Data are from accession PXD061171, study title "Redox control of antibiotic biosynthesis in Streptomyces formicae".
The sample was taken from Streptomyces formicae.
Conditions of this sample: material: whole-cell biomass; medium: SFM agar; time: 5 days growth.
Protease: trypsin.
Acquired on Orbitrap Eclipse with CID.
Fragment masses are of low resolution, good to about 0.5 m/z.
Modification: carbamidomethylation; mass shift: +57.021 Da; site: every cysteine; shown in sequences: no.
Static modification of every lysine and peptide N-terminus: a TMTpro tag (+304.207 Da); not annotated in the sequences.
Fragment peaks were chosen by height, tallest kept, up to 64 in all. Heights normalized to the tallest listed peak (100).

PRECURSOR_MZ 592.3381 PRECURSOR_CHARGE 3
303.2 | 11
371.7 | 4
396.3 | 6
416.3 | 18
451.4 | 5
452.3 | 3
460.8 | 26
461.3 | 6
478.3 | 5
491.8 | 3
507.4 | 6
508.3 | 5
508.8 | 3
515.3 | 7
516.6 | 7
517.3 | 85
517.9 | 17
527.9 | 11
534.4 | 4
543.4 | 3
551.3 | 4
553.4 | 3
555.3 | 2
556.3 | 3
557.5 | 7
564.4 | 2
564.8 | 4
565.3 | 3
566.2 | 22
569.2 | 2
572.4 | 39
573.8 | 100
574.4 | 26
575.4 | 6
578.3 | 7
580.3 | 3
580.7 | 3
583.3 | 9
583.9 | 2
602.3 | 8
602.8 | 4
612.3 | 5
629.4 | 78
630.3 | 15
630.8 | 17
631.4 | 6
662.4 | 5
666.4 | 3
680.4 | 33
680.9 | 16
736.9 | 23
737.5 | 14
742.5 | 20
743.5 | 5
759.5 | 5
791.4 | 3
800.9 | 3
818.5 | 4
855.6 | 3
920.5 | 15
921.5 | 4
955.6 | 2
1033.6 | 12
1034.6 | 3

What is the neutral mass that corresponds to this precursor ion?
Taking the proton mass 1.00728 off the m/z and then multiplying by 3 gives 1773.992 Da.

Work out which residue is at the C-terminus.
R, arginine.

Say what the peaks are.
303.2 (y2) | 416.3 (y3) | 515.3 (y4) | 572.4 (y5) | 629.4 (y6) | 742.5 (y7) | 371.7 (y7²⁺) | 855.6 (y8) | 557.5 (y10²⁺) | 534.4 (b2) | 662.4 (b3) | 791.4 (b4) | 920.5 (b5) | 460.8 (b5²⁺) | 1033.6 (b6) | 517.3 (b6²⁺) | 573.8 (b7²⁺) | 602.3 (b8²⁺) | 630.8 (b9²⁺) | 680.4 (b10²⁺) | 736.9 (b11²⁺) | 630.3 (y6 13C) | 743.5 (y7 13C) | 921.5 (b5 13C) | 1034.6 (b6 13C)

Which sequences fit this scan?
- TQQEELIGGVLQR	high